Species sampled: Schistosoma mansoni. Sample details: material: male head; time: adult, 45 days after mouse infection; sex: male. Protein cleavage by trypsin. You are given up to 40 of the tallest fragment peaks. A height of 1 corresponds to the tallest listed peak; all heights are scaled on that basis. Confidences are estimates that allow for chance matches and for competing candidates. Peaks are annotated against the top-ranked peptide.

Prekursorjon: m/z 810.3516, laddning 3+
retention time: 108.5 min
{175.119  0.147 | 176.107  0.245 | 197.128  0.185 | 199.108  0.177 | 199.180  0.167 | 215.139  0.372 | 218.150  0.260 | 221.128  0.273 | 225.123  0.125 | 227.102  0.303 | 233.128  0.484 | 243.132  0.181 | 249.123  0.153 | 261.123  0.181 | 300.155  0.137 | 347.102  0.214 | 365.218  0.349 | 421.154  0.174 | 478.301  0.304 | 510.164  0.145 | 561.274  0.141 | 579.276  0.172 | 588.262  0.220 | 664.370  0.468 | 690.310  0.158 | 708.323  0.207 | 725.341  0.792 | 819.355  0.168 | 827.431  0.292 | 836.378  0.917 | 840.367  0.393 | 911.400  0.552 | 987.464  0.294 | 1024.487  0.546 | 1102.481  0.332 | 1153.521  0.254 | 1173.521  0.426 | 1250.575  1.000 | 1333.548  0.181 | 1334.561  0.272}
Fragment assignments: 218.15 is y2 +AK, 365.22 is y3 +F, 478.30 is y4 +L, 664.37 is y6 +GE, 827.43 is y7 +Y, 987.46 is y8 +C[Carbamidomethyl], 1102.48 is y9 +D, 1173.52 is y10 +A, 1333.55 is y11 +C[Carbamidomethyl], 249.12 is b2 +FT, 579.28 is b5 +SKD, 708.32 is b6 +E, 836.38 is b7 +Q, 690.31 is b6-H2O, 819.36 is b7-NH3, 221.13 is a2, 215.14 is internal-EL-CO, 225.12 is internal-EL-H2O, 233.13 is internal-PY-CO, 243.13 is internal-EL, 261.12 is internal-PY, 300.16 is internal-GEL, 347.10 is internal-C[Carbamidomethyl]AD, 421.15 is internal-PYC[Carbamidomethyl], 510.16 is internal-YC[Carbamidomethyl]AD, 1334.56 is y11 isotope
First choice: FTSKDEQPYC[Carbamidomethyl]ADC[Carbamidomethyl]YGELFAK
Confidence: confident, 99%
Elemental formula: C107H153N25O36S2
Error: -0.9 ppm
Explained intensity: 59%
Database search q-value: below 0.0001
Residues the ladder does not order: F1-T2, S3-D5, P8-Y9, G15-E16, A19-K20